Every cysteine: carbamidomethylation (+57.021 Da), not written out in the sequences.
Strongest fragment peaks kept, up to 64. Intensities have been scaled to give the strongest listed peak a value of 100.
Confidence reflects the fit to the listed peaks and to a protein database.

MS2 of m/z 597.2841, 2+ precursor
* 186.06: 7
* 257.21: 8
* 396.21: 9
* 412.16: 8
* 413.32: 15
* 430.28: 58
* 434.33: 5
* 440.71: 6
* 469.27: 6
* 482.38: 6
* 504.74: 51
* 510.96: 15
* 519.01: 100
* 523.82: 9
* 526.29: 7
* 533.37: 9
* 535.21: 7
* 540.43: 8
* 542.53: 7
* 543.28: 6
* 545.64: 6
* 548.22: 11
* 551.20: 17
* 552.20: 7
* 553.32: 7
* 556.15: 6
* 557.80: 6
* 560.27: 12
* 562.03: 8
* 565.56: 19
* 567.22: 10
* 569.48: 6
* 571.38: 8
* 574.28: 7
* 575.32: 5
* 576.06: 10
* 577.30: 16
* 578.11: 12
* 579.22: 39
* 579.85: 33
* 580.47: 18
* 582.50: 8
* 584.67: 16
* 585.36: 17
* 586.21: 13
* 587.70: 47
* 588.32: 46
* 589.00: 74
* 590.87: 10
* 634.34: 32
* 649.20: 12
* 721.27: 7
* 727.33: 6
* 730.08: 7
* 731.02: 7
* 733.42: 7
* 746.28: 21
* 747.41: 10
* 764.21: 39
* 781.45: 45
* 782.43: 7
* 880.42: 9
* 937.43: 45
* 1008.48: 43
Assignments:
186.06,b2
257.21,b3
396.21,b5-NH3
412.16,y4-H2O
413.32,b5
430.28,y4
440.71,y8++
469.27,y9++
504.74,y10++
543.28,b6-NH3
560.27,b6
577.30,y5
588.32,precursor-H2O++
634.34,y6
746.28,b8-H2O
747.41,b8-H2O isotope
764.21,b8
781.45,y7
782.43,y7 isotope
880.42,y8
937.43,y9
1008.48,y10
Interpretation: GQAGVM(ox)GFP(ox)GP(ox)K
Confidence: 99%
Modifications: oxidation on M6, oxidation on P9 and oxidation on P11
Molecular formula: C51H80N14O17S
Intensity explained: 44%
Backbone bonds with an ion: 7 of 11
Source protein: Collagen alpha-1(I) chain (COL1A1, P02452)
Protein's organism: Homo sapiens
Order not fixed by the main ion series: G1-Q2, P9-K12

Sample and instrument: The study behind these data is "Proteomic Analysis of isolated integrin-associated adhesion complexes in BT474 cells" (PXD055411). Source species: Homo sapiens. The sample: strain: BT474; material: isolated integrin-associated adhesion complexes. Acquisition was done on LTQ FT. MS2 resolution: low (0.5 m/z tolerance).